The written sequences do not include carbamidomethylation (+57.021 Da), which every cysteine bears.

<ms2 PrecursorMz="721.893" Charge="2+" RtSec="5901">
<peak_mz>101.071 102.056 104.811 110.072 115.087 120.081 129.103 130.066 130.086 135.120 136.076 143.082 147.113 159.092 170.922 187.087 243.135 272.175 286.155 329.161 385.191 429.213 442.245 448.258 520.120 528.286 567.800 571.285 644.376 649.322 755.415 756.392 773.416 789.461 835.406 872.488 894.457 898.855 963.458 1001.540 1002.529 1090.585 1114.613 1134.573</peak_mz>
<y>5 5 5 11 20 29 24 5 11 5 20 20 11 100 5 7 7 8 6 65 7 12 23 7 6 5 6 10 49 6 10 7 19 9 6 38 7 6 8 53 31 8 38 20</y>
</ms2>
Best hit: (carb)-VWLEVEPVGMLK
Estimated confidence: very strong, 99%
Modified residues: carbamylation on the N-terminus
Calculated monoisotopic mass: 1441.7639 Da
Matched intensity: 70%
Backbone bonds with an ion: 8 of 11
Neutral mass: 1441.771 Da
Fragment ions:
| m/z | ion |
|---|---|
| 147.113 | y1 |
| 448.258 | y4 |
| 644.376 | y6 |
| 773.416 | y7 |
| 872.488 | y8 |
| 1001.540 | y9 |
| 1114.613 | y10 |
| 143.082 | b1 |
| 329.161 | b2 |
| 442.245 | b3 |
| 571.285 | b4 |
| 129.103 | y1-H2O |
| 130.086 | y1-NH3 |
| 755.415 | y7-H2O |
| 756.392 | y7-NH3 |
| 115.087 | a1 |
| 243.135 | LE internal |
| 385.191 | PVGM internal |
| 429.213 | WLE internal |
| 102.056 | imm(E) |
| 159.092 | imm(W) |

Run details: Derived from Homo sapiens. Experimental condition: strain: U2OS; treatment: hydroxyurea; time: 24 h; extract: His10-SUMO-2 conjugate purification (denaturing). Peptides were produced with trypsin as the protease. Precursors were fragmented using HCD.